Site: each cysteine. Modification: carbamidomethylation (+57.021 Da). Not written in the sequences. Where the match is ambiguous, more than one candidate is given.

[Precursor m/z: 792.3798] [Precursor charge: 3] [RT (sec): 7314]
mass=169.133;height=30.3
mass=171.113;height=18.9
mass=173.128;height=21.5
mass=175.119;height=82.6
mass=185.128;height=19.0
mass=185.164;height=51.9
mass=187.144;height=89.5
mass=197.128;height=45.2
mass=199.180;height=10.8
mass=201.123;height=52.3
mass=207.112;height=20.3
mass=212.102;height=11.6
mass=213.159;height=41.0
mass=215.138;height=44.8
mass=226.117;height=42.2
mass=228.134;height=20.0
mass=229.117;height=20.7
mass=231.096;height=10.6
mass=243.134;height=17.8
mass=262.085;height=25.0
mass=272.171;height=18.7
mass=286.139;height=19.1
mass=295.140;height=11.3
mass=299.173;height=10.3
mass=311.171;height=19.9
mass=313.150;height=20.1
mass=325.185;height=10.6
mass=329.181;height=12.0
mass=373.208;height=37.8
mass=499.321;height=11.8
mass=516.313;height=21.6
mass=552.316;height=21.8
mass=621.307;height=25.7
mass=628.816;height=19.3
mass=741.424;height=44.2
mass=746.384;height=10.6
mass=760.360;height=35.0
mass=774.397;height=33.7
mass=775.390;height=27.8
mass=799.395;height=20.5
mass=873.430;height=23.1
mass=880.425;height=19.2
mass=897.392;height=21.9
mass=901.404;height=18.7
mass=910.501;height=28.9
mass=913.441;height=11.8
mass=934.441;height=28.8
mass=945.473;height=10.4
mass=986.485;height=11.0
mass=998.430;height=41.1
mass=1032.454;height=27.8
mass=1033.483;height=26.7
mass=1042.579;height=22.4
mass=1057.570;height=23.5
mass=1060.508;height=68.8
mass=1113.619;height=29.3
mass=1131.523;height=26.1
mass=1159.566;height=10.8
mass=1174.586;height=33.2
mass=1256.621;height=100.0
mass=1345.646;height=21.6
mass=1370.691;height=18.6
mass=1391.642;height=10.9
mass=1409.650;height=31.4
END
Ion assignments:
- 175.119: y1
- 621.307: y5
- 897.392: y7
- 998.430: y8
- 1409.650: y12
- 213.159: b2
- 934.441: y8-CH4SO
- 1345.646: y12-CH4SO
- 1391.642: y12-H2O
- 185.164: a2
Candidate: VLMASTSYLPSQVTEM(ox)FNQGR (good)
Theoretical neutral mass: 2374.1297 Da | Precursor mass error: -5.1 ppm | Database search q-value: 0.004 | Source protein: WD repeat domain phosphoinositide-interacting protein 2 (Wipi2, Q80W47) | Organism: Mus musculus | Observed mass: 2374.118 Da | Order not shown by the fragments: V1-L2, M3-L9, P10-V13, E15-M16, F17-G20

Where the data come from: Sample species: Mus musculus. Recorded for this sample: material: whole brain; genotype: wild type (Grb2 fl/fl control). The protein sample was treated with trypsin for digestion. Instrument: Q Exactive Plus, HCD.